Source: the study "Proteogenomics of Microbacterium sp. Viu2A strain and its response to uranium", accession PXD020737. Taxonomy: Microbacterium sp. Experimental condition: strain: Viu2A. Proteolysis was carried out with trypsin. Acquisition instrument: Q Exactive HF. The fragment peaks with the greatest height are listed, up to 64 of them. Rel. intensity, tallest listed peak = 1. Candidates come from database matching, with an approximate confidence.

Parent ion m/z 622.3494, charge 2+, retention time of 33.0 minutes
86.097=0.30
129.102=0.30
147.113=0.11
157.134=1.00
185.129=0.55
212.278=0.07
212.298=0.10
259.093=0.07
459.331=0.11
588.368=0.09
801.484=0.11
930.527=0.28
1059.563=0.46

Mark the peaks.
157.134 [a2] | 185.129 [b2] | 1059.563 [y9] | 129.102 [y1-H2O] | 86.097 [imm L/I] | 930.527 [y8] | 801.484 [y7] | 147.113 [y1] | 459.331 [y4] | 588.368 [y5] | 259.093 [int EE]

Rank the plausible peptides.
ALEENVELKAK (99%)

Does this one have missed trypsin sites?
Yes: after K9 (1 in all).

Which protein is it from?
DivIVA domain-containing protein (NMQ05_07210, A0ACD4B9V8, Microbacterium maritypicum), residues 41 to 51; number of other genes with the same peptide: 1.

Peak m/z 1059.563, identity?
m/z 1059.563 is y9: the last 9 residues (EENVELKAK), charge 1+.